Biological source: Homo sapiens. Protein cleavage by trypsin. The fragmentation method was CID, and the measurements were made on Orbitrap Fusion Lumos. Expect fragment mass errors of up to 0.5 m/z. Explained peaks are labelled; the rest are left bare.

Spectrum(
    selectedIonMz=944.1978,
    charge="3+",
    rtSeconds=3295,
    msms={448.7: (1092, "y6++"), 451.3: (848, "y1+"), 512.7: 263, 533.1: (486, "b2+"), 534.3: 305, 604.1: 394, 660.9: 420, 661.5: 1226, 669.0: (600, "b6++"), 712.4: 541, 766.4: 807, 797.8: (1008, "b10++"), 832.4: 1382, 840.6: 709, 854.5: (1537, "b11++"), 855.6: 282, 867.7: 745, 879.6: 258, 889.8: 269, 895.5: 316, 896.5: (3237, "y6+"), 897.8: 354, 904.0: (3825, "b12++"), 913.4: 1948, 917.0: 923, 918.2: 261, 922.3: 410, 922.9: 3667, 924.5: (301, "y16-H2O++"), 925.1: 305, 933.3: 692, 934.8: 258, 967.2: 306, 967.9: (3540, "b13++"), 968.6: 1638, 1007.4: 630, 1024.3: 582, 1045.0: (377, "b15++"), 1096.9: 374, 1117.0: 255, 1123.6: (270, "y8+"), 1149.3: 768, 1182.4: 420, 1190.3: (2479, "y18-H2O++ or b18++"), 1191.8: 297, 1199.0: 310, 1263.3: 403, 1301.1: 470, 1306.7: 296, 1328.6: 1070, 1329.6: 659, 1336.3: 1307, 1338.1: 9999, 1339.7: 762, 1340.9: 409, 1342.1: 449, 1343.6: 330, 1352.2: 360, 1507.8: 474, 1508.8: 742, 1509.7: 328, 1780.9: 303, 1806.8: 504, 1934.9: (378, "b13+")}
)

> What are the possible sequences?
[+304.2071]-EVK[+304.2071]LEESGGGLVQPGGSM[+15.9949]K[+304.2071] (very high, 99%)

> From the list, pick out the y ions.
y1, y6 and y8.

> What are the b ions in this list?
b2, b6, b10, b11, b12, b13 and b15.

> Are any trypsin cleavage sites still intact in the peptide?
Uncut after K3; total 1.

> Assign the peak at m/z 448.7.
m/z 448.7 corresponds to y6++, i.e. the last 6 residues (PGGSMK), charge 2+.